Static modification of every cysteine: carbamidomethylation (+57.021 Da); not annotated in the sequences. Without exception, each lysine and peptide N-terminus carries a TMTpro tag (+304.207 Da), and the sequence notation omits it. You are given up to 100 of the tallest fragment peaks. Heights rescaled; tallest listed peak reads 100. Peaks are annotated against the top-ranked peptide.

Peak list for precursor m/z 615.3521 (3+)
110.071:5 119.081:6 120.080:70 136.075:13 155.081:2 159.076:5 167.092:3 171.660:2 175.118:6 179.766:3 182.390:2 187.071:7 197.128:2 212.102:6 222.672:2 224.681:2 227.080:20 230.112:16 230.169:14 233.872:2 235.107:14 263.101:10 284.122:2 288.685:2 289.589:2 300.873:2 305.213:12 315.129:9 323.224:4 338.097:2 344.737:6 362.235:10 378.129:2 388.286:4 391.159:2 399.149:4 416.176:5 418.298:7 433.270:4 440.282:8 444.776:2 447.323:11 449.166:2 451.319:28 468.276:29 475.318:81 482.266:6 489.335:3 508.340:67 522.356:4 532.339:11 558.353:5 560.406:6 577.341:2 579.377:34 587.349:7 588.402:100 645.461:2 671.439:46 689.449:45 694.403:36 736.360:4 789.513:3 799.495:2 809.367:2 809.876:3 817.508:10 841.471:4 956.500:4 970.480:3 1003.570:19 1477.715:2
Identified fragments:
| m/z | ion |
|---|---|
| 451.32 | y1+ +K |
| 508.34 | y2+ +G |
| 579.38 | y3+ +A |
| 694.40 | y4+ +D |
| 841.47 | y5+ +F |
| 956.50 | y6+ +D |
| 362.24 | b1+ +G |
| 475.32 | b2+ +L |
| 588.40 | b3+ +I |
| 689.45 | b4+ +T |
| 817.51 | b5+ +Q |
| 1003.57 | b7+ +AD |
| 671.44 | b4-H2O+ |
| 799.50 | b5-H2O+ |
| 447.32 | a2+ |
| 560.41 | a3+ |
| 789.51 | a5+ |
| 159.08 | internal-AD-CO |
| 187.07 | internal-AD |
| 212.10 | internal-TQ-H2O |
| 230.11 | internal-TQ |
| 235.11 | internal-DF-CO |
| 263.10 | internal-DF |
| 315.13 | internal-QAD |
| 378.13 | internal-DFD |
| 391.16 | internal-FDAG |
| 416.18 | internal-TQAD |
| 449.17 | internal-ADFD |
| 120.08 | immonium F |
| 305.21 | intact tag |
Hits:
#1 GLITQADFDAGK [99%]
Chemical formula: C70[13C]14H136N16[15N]4O25 | Error: +0.4 ppm | Intensity explained: 76% | Stretches of unproven order: none

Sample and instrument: The protein sample was treated with trypsin for digestion. These spectra were measured on Orbitrap Exploris 480. Where isotope peaks gave a fragment's charge, it was converted to its singly charged m/z.